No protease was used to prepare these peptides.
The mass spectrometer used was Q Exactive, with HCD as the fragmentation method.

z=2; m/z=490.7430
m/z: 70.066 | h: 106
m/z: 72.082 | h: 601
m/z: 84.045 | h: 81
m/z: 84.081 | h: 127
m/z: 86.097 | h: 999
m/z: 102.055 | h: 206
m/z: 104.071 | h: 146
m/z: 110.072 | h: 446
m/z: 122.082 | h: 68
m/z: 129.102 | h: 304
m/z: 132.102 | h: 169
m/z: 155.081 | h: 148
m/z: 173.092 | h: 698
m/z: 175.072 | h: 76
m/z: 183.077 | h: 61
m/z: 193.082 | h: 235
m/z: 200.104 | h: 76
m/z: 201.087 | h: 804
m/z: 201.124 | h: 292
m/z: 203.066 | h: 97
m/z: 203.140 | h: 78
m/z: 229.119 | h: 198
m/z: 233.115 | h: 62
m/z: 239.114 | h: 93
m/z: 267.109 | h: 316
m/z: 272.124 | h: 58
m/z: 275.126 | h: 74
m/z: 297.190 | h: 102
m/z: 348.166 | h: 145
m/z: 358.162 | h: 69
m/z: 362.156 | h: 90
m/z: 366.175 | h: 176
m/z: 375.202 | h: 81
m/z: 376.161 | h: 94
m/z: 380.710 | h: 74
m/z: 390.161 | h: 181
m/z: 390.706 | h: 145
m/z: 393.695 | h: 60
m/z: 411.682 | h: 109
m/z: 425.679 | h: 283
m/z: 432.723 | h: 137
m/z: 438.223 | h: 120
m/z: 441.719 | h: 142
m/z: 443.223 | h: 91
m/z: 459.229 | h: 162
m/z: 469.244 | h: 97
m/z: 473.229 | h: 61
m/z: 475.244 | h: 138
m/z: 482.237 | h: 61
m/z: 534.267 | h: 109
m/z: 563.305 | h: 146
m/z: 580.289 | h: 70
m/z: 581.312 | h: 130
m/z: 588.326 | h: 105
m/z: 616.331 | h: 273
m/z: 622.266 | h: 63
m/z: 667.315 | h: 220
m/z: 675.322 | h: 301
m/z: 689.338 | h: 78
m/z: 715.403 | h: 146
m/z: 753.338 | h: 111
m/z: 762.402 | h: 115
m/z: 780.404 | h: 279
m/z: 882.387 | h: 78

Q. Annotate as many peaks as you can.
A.
- 84.045: immonium E-18
- 86.097: immonium L/I
- 102.055: immonium E
- 110.072: immonium H
- 173.092: a2
- 175.072: y2-18
- 183.077: b2-18
- 193.082: y2
- 201.087: b2
- 201.124: IS internal
- 275.126: HH internal
- 362.156: SHH internal
- 390.706: y7^2+
- 438.223: b8^2+
- 443.223: y4
- 475.244: ISHH internal
- 482.237: p-17^2+
- 580.289: y5
- 667.315: y6
- 675.322: b6
- 780.404: y7

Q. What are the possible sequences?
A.
1. AEISHHISS (99%)

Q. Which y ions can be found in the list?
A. y2, y4, y5, y6 and y7.

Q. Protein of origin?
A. Gametocyte-specific factor 1 (GTSF1, Q8WW33), residues 62 to 70.

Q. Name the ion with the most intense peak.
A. Assignment for m/z 86.097: immonium L/I, i.e. the immonium ion of leucine or isoleucine.

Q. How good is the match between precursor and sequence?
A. The error is -0.9 ppm relative to the theoretical m/z of 490.7434.